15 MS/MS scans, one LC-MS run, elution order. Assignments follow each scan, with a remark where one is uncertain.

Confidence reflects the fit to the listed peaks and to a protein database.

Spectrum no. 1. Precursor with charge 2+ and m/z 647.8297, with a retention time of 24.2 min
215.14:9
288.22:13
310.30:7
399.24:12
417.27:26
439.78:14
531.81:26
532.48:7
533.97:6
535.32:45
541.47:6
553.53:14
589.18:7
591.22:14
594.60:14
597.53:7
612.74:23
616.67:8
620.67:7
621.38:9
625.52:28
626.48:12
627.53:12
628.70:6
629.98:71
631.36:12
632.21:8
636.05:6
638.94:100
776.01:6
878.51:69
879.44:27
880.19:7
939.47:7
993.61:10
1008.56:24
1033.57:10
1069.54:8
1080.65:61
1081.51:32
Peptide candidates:
  LTSDPEVTAAYK, 99%
Explained peaks: b2 215.14, y2 310.30, b4-18 399.24, b4 417.27, y8(2+) 439.78, y10-18(2+) 531.81, y5 553.53, prec-18(2+) 638.94, y8 878.51, y8 M+1 879.44, y9 993.61, y10 1080.65, y10 M+1 1081.51

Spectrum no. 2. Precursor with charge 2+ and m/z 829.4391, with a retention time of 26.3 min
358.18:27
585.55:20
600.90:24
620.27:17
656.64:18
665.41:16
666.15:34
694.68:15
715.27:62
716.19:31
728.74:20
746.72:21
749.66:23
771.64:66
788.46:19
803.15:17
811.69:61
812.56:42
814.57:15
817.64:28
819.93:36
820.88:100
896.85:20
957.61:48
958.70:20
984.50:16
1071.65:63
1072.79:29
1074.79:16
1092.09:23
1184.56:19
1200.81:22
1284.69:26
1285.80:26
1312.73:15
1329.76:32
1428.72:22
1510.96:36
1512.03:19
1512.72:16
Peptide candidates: no reliable match

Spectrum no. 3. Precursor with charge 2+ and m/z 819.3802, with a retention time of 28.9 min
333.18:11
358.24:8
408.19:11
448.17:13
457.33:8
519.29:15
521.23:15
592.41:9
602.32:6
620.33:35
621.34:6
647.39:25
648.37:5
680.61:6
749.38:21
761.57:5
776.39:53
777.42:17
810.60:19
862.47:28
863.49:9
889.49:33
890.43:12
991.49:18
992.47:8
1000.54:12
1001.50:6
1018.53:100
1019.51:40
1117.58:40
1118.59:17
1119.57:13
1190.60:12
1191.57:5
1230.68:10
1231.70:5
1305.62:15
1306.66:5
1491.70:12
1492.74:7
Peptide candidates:
  YDELVEIEQADGEK, 99%
Explained peaks: y3 333.18, b3 408.19, y4 448.17, y5 519.29, b4 521.23, a5 592.41, b5-18 602.32, b5 620.33, b5 M+1 621.34, y6 647.39, y6 M+1 648.37, y12(2+) 680.61, b6 749.38, y7 776.39, y7 M+1 777.42, prec-18(2+) 810.60, b7 862.47, b7 M+1 863.49, y8 889.49, y8 M+1 890.43, b8 991.49, b8 M+1 992.47, y9-18 1000.54, y9 1018.53, y9 M+1 1019.51, y10 1117.58, y10 M+1 1118.59, b9 1119.57, b10 1190.60, b10 M+1 1191.57, y11 1230.68, y11 M+1 1231.70, b11 1305.62, b11 M+1 1306.66, b13 1491.70, b13 M+1 1492.74

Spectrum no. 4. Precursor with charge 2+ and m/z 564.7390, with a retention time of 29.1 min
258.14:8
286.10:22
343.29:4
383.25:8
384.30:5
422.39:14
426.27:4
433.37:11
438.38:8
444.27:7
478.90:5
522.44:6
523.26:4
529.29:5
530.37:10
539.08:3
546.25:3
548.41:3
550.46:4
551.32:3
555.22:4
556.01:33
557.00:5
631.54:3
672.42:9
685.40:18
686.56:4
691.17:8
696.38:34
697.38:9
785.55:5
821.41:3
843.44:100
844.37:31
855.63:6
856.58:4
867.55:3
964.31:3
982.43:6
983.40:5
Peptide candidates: unassigned

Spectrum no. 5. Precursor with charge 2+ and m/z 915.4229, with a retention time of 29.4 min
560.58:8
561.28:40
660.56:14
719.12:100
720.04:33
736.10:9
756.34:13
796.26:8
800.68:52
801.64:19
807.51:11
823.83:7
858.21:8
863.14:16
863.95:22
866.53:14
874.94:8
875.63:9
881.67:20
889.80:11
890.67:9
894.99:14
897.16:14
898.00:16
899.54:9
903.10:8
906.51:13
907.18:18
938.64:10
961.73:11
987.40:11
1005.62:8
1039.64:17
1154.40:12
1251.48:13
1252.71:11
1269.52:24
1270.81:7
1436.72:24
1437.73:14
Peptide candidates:
  ETYPANDTMFVGETVR, 99%
Explained peaks: y5 561.28, y6 660.56, y13(2+) 719.12, y14(2+) 800.68, y7 807.51, prec-18(2+) 906.51, y8 938.64, b9-18 1005.62, y9 1039.64, y10 1154.40, b11-18 or y11-17 1251.48, b11 1269.52, y13 1436.72, y13 M+1 1437.73

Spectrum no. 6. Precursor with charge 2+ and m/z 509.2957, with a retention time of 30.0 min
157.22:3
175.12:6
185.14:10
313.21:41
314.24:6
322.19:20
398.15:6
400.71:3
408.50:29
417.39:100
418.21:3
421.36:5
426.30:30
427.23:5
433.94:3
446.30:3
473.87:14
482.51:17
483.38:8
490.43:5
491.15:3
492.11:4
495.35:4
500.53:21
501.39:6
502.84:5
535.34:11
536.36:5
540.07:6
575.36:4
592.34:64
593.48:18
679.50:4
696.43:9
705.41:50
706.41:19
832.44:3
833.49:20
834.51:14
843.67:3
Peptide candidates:
  AIQIGNVFR, 99%
Explained peaks: y1 175.12, b2 185.14, b3 313.21, y2 322.19, y7(2+) 417.39, y3 421.36, b4 426.30, b4 M+1 427.23, y8(2+) 473.87, prec-18(2+) 500.53, y4 535.34, y4 M+1 536.36, y5-17 575.36, y5 592.34, y5 M+1 593.48, b7-17 679.50, b7 696.43, y6 705.41, y6 M+1 706.41, y7 833.49

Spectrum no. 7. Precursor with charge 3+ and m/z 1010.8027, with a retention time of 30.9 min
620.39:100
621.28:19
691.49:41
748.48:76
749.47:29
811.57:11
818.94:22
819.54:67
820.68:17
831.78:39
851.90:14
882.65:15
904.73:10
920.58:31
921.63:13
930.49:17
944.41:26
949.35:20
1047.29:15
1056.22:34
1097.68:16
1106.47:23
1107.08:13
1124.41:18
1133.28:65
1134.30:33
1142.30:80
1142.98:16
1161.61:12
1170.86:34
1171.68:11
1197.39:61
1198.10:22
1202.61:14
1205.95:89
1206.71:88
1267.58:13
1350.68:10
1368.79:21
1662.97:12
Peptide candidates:
  EMAHDDNMPILTPTSTAADVTAGAPNSFR, 90%
Explained peaks: y5 620.39, y5 M+1 621.28, y6 691.49, y7 748.48, y7 M+1 749.47, y8 819.54, y8 M+1 820.68, y17(2+) 831.78, y18(2+) 882.65, b17-18(2+) 904.73, y9 920.58, y9 M+1 921.63, b8 944.41, b18(2+) 949.35, b20-18(2+) 1047.29, b20(2+) 1056.22, b21-18(2+) 1097.68, b21(2+) 1106.47, b22-18(2+) 1133.28, b22(2+) 1142.30, b23-18(2+) 1161.61, b23(2+) 1170.86, b24-18(2+) 1197.39, b24(2+) 1205.95, b11 1267.58, b12 1368.79, y17 1662.97

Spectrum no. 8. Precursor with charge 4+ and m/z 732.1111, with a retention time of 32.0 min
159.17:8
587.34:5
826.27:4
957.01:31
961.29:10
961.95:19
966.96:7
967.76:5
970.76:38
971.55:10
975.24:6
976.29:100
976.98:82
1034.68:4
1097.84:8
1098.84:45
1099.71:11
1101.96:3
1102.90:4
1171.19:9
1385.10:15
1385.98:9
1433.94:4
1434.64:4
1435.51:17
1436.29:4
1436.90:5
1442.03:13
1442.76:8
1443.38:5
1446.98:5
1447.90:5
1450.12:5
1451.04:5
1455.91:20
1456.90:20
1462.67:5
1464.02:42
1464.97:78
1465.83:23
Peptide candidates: not identified

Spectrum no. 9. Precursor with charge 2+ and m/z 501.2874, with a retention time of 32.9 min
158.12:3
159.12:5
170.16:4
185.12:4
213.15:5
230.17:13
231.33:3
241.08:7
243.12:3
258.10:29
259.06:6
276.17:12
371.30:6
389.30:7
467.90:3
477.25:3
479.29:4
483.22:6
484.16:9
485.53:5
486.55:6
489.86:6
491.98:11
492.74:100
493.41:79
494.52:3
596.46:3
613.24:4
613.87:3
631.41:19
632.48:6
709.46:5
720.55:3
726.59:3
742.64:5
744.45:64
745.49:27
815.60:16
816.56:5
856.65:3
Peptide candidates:
  WALEILEK, 99%
Explained peaks: a2 230.17, b2 258.10, y2 276.17, y3 389.30, prec-18(2+) 492.74, y5 631.41, y5 M+1 632.48, y6 744.45, y6 M+1 745.49, y7 815.60, y7 M+1 816.56

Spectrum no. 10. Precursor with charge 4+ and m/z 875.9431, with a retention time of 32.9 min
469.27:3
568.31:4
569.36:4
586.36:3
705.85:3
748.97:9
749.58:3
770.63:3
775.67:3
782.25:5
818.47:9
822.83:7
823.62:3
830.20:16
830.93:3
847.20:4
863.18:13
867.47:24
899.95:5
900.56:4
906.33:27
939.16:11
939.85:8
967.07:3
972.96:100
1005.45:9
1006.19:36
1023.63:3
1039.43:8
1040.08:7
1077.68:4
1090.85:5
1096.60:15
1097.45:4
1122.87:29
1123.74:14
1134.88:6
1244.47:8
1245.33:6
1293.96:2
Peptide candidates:
  VDGNTVTVEVGSVPHPMLEEHHIAWIYLETK, 90%
Explained peaks: b5-18 469.27, b6-18 568.31, b6 586.36, y11(2+) 705.85, y18(3+) 748.97, y12(2+) 770.63, y21(3+) 830.20, y22(3+) 863.18, y24(3+) 939.16, y16(2+) or y8-18 1005.45, y8 1023.63, y29(3+) 1096.60, y18(2+) 1122.87, y21(2+) 1244.47, y22(2+) 1293.96

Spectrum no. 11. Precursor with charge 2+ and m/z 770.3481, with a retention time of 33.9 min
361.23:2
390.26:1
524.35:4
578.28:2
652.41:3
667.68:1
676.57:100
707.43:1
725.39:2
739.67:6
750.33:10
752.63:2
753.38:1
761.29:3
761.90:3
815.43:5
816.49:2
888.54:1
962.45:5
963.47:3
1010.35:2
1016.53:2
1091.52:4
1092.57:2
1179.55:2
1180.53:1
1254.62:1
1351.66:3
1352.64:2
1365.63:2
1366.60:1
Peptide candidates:
  TSPYEFYQYWR, 99%
Explained peaks: y2 361.23, y3 524.35, b5 578.28, y4 652.41, y9(2+) 676.57, b6 725.39, prec-18(2+) 761.29, y5 815.43, y5 M+1 816.49, y6 962.45, y6 M+1 963.47, b8 1016.53, y7 1091.52, y7 M+1 1092.57, b9 1179.55, b9 M+1 1180.53, y9 1351.66, y9 M+1 1352.64, b10 1365.63, b10 M+1 1366.60

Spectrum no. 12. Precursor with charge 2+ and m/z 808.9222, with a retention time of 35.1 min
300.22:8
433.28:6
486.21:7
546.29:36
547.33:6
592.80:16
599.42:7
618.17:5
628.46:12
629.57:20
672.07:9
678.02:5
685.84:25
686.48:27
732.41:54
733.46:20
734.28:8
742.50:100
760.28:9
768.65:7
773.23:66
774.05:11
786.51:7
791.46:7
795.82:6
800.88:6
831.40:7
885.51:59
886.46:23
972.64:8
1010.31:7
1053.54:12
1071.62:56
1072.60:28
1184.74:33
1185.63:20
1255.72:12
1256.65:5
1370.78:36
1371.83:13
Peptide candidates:
  IVGVDSSQVSVIADLD, 90%
Explained peaks: y4 433.28, y5 546.29, y5 M+1 547.33, y7 732.41, y7 M+1 733.46, b8 786.51, y8 831.40, b9 885.51, b9 M+1 886.46, b10 972.64, b11-18 1053.54, b11 1071.62, b11 M+1 1072.60, b12 1184.74, b12 M+1 1185.63, b13 1255.72, b13 M+1 1256.65, b14 1370.78, b14 M+1 1371.83

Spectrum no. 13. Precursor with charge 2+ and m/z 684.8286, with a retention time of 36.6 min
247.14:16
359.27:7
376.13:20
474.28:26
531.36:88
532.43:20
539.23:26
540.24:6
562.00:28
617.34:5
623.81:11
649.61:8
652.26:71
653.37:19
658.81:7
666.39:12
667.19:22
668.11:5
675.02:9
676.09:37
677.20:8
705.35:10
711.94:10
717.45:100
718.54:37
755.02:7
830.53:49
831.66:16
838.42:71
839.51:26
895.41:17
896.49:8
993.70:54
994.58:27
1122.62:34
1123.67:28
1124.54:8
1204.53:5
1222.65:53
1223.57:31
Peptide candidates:
  FNNYNGDIANVK, 55%
Explained peaks: b3-17 359.27, b3 376.13, b4 539.23, b4 M+1 540.24, prec-18(2+) 676.09, y8 830.53, y8 M+1 831.66, y9 993.70, y9 M+1 994.58, b11 1222.65, b11 M+1 1223.57

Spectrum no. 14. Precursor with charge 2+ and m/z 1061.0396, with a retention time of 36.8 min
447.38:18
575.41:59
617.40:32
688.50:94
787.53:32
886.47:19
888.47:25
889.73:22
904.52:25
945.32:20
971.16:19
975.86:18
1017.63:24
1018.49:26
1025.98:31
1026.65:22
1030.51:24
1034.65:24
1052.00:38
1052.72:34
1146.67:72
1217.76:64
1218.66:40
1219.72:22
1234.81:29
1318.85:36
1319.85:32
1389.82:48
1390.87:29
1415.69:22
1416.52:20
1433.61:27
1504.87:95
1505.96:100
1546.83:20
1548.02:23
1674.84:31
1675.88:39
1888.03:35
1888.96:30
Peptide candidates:
  ALGDFIDATAEETVLQNVSK, 99%
Explained peaks: y4 447.38, y5 575.41, b6 617.40, y6 688.50, y7 787.53, b9-18 886.47, y8 888.47, b9 904.52, y9 1017.63, y19(2+) 1025.98, prec-18(2+) 1052.00, y10 1146.67, y11 1217.76, y11 M+1 1218.66, y12 1318.85, y12 M+1 1319.85, y13 1389.82, y13 M+1 1390.87, b14-18 1415.69, b14-18 M+1 1416.52, y14 1504.87, y14 M+1 1505.96, b15 1546.83, b15 M+1 1548.02, b16 1674.84, b16 M+1 1675.88, b18 1888.03, b18 M+1 1888.96

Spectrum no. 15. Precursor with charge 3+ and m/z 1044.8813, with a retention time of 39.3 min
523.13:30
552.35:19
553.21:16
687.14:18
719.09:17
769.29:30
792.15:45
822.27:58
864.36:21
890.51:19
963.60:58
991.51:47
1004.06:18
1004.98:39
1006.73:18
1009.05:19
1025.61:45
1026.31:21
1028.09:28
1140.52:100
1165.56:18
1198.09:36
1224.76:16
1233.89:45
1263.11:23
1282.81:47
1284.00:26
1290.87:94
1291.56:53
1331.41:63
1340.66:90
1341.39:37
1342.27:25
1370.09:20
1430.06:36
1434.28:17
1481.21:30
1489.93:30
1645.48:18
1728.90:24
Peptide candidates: not identified

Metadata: Organism of origin: Eubacterium limosum. Enzymatic digestion was performed using trypsin. MS/MS acquired on Orbitrap Fusion. Fragments were measured at unit resolution, so match them within 0.5 m/z.